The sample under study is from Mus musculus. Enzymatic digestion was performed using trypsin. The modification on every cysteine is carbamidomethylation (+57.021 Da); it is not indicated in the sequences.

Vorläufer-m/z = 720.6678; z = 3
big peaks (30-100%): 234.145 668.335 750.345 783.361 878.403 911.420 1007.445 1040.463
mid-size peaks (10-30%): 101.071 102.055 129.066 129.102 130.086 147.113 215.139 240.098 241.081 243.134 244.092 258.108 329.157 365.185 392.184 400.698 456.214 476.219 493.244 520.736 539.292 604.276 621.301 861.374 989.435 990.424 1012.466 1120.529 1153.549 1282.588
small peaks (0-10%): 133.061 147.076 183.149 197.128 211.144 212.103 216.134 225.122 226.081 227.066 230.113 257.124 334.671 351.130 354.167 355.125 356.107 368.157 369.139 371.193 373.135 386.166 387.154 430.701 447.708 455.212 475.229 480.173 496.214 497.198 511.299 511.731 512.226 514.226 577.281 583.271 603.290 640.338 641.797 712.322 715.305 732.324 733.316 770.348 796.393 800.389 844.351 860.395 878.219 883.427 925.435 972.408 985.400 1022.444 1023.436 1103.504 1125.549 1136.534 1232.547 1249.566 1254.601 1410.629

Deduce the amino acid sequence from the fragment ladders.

A neutral mass of 2158.982 Da follows from the precursor at m/z 720.6678 with charge 3+.

y ladder from the C-terminus, baseline water + proton = 19.018:
y1 147.113: +128.095 = K
y2 234.145: +87.032 = S
y3 365.185: +131.040 = M
y4 493.244: +128.059 = Q
y5 621.301: +128.057 = Q
y6 750.345: +129.044 = E
y7 878.403: +128.058 = Q
y8 1007.445: +129.042 = E
y9 1120.529: +113.084 = L/I
y10 1249.566: +129.037 = E
Final y -> MH+: 910.42 = residues left unassigned

b series (read from the N-terminus; start 1.007, a proton):
b? 329.157: +328.150 = residues left unassigned
b? 539.292: +210.135 = possibly L/I + P
b? 668.335: +129.043 = E
b? 783.361: +115.026 = D
b? 911.420: +128.059 = Q
b? 1040.463: +129.043 = E
b? 1153.549: +113.086 = L/I
b? 1282.588: +129.039 = E

Result: {328.150}{210.135}EDQELEQEQQMSK, incomplete where a mass is shown. L = Leu or Ile.

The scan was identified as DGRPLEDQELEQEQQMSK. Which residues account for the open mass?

Gap 328.150 -> DGR (328.150)
Gap 210.135 -> PL (210.137)
Total: 2158.980 Da calculated, 2158.982 Da from the precursor.

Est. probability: 0.99
Ions assigned: 1040.463: b9; 783.361: b7; 1007.445: y8; 668.335: b6; 911.420: b8; 234.145: y2; 878.403: y7; 750.345: y6; 365.185: y3; 102.055: immonium E; 329.157: b3; 861.374: y7-NH3; 520.736: b9++; 240.098: int. QE-H2O; 1153.549: b10; 1120.529: y9; 621.301: y5; 258.108: int. QE; 493.244: y4; 147.113: y1; 1282.588: b11; 539.292: b5; 456.214: b8++; 101.071: immonium Q; 1012.466: a9; 604.276: y5-NH3; 989.435: y8-H2O; 129.102: y1-H2O; 990.424: y8-NH3; 244.092: int. DQ; 243.134: int. LE; 392.184: b7++; 215.139: int. LE-CO; 476.219: y4-NH3; 130.086: y1-NH3; 860.395: y7-H2O; 368.157: int. QEQ-H2O; 386.166: int. QEQ; 430.701: y7-H2O++; 373.135: int. EDQ; 577.281: b10++; 1023.436: b9-NH3; 455.212: int. PLED; 257.124: int. QQ; 1249.566: y10; 1125.549: a10; 603.290: y5-H2O; 183.149: int. PL-CO; 475.229: y4-H2O; 216.134: y2-H2O; 1103.504: y9-NH3; 512.226: b9-NH3++; 511.731: b9-H2O++; 733.316: y6-NH3; 511.299: a5; 211.144: int. PL; 1254.601: a11; 640.338: a6; 371.193: int. QEL; 225.122: int. LE-H2O; 514.226: int. QEQQ; 355.125: int. EDQ-H2O; 883.427: a8; 641.797: b11++; 230.113: int. QE-CO; 1022.444: b9-H2O; 583.271: int. PLEDQ; 334.671: b6++; 770.348: b13++; 1232.547: y10-NH3